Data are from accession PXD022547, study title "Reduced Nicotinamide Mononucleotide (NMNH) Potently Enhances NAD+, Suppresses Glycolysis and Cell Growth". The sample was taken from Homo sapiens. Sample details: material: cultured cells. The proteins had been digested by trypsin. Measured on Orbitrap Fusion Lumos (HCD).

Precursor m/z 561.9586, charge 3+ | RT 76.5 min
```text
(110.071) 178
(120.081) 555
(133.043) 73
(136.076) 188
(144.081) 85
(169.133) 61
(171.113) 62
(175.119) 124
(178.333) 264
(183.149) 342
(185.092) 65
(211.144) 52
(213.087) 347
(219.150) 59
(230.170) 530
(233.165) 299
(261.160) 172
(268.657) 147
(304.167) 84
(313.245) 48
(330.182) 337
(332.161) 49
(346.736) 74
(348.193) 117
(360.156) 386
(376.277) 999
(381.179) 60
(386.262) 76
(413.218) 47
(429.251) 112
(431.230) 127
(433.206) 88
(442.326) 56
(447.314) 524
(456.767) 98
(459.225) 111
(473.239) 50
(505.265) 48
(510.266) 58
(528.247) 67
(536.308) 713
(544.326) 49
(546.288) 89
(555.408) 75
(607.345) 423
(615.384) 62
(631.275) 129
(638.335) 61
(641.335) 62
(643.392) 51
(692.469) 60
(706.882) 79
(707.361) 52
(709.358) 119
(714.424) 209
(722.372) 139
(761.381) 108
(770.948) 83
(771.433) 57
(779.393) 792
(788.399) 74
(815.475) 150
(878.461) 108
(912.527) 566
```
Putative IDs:
1. LFSVPDFVGDAC(+57.02)K(+229.16) (almost certain)
Calculated monoisotopic mass: 1682.8541 Da
Precursor mass error: -0.1 ppm
Intensity explained: 61%
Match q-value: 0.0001
Species: Homo sapiens
Measured neutral mass: 1682.854 Da
Order taken from the database: L1-F2, V4-F7
Fragment annotation:
```text
(110.071) 178 "none"
(120.081) 555 "Imm-F"
(133.043) 73 "Imm-C(cam)"
(136.076) 188 "none"
(144.081) 85 "none"
(169.133) 61 "none"
(171.113) 62 "none"
(175.119) 124 "none"
(178.333) 264 "none"
(183.149) 342 "none"
(185.092) 65 "int. PD-CO"
(211.144) 52 "none"
(213.087) 347 "int. PD"
(219.150) 59 "none"
(230.170) 530 "whole tag"
(233.165) 299 "a2"
(261.160) 172 "b2"
(268.657) 147 "y2++"
(304.167) 84 "int. FVG"
(313.245) 48 "none"
(330.182) 337 "b3-H2O"
(332.161) 49 "none"
(346.736) 74 "none"
(348.193) 117 "b3"
(360.156) 386 "int. PDF"
(376.277) 999 "y1"
(381.179) 60 "none"
(386.262) 76 "none"
(413.218) 47 "none"
(429.251) 112 "b4-H2O"
(431.230) 127 "int. FSVP"
(433.206) 88 "none"
(442.326) 56 "none"
(447.314) 524 "none"
(456.767) 98 "none"
(459.225) 111 "int. VPDF"
(473.239) 50 "none"
(505.265) 48 "none"
(510.266) 58 "none"
(528.247) 67 "none"
(536.308) 713 "y2"
(544.326) 49 "none"
(546.288) 89 "none"
(555.408) 75 "none"
(607.345) 423 "y3"
(615.384) 62 "none"
(631.275) 129 "int. PDFVGD"
(638.335) 61 "none"
(641.335) 62 "b6-H2O"
(643.392) 51 "none"
(692.469) 60 "none"
(706.882) 79 "none"
(707.361) 52 "none"
(709.358) 119 "none"
(714.424) 209 "none"
(722.372) 139 "y4"
(761.381) 108 "y5-H2O"
(770.948) 83 "none"
(771.433) 57 "none"
(779.393) 792 "y5"
(788.399) 74 "b7-H2O"
(815.475) 150 "none"
(878.461) 108 "y6"
(912.527) 566 "none"
```